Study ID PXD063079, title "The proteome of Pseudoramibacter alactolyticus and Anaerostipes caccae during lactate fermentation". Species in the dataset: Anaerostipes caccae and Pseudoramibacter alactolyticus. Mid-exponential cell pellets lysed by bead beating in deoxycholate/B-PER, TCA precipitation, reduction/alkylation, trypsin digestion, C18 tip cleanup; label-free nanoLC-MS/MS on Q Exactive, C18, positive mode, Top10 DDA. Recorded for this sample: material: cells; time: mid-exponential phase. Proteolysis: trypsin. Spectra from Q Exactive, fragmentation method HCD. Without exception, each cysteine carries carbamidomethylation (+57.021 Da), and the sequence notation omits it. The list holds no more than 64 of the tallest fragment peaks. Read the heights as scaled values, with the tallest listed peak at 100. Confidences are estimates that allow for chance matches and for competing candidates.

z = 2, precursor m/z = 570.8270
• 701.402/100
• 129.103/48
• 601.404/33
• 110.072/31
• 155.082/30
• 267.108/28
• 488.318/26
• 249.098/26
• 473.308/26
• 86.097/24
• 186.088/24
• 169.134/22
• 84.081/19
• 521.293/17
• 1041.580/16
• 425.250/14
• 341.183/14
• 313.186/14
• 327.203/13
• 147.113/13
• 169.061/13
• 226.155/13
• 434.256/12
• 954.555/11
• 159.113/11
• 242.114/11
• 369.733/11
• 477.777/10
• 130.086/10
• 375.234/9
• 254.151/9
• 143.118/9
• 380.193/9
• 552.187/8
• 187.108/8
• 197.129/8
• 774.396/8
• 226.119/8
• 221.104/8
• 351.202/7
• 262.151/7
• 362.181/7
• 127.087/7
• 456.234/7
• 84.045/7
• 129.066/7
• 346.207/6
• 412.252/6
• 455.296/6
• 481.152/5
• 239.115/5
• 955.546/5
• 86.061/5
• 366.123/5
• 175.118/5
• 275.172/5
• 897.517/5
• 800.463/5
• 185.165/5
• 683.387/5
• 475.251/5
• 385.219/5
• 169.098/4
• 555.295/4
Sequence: VSGPVPMPTKK
Est. probability: 99%
Mods: none; Molecular formula: C51H89N13O14S; Calculated mass: 1139.6373 Da; Mass error: +1.9 ppm; Bonds covered: 7 of 10; Organism: Anaerostipes caccae; Order not fixed by the main ion series: P6-M7, P8-K10
Fragment annotation: y6 701.402 | y1-H2O 129.103 | y4 473.308 | immonium K-NH3 84.081 | y10²⁺ 521.293 | y10 1041.580 | b4 341.183 | a4 313.186 | int. PTK 327.203 | y1 147.113 | y9 954.555 | a2 159.113 | int. SGP 242.114 | y9²⁺ 477.777 | y1-NH3 130.086 | int. GPV 254.151 | b2 187.108 | b3-H2O 226.119 | y6²⁺ 351.202 | y4-H2O 455.296 | y8 897.517 | y7 800.463 | y6-H2O 683.387 | b2-H2O 169.098 | int. PMPTK 555.295